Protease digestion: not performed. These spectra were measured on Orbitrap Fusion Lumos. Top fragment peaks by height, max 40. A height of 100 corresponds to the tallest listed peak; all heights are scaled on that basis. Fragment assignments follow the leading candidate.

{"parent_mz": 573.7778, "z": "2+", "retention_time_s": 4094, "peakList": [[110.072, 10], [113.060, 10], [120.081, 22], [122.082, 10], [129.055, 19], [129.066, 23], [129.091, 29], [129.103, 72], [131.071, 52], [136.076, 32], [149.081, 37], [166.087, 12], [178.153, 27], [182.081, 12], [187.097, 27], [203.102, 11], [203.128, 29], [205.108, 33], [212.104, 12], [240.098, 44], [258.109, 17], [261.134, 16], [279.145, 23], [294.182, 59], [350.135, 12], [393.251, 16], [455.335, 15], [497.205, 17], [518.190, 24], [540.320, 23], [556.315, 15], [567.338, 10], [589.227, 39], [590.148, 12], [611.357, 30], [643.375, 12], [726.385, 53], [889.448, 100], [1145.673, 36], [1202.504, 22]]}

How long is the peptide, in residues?
A total of 9 residues.

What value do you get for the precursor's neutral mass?
Neutral mass: 1145.541 Da; formula: (m/z − 1.00728) × 2.

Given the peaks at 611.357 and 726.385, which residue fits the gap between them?
The step is 115.028; aspartate (D) has residue mass 115.027 and matches it.

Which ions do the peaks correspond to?
y1 +F = 166.087, y2 +K = 294.182, y3 +V = 393.251, y4 +F = 540.320, y5 +A = 611.357, y6 +D = 726.385, y7 +Y = 889.448, b2 +EQ = 258.109, b2-H2O = 240.098, b4-H2O = 518.190, b5-H2O = 589.227, YDA internal = 350.135, YDAF internal = 497.205, Imm-F = 120.081, Imm-Y = 136.076

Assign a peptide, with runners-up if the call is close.
* EQYDAFVKF [99%]

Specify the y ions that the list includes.
y1, y2, y3, y4, y5, y6 and y7.

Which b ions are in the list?
b2.

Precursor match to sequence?
The deviation from the calculated m/z of 573.7769 is +1.5 ppm.

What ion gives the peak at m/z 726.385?
The annotation at m/z 726.385 is y6, which stands for the last 6 residues (DAFVKF), charge 1+.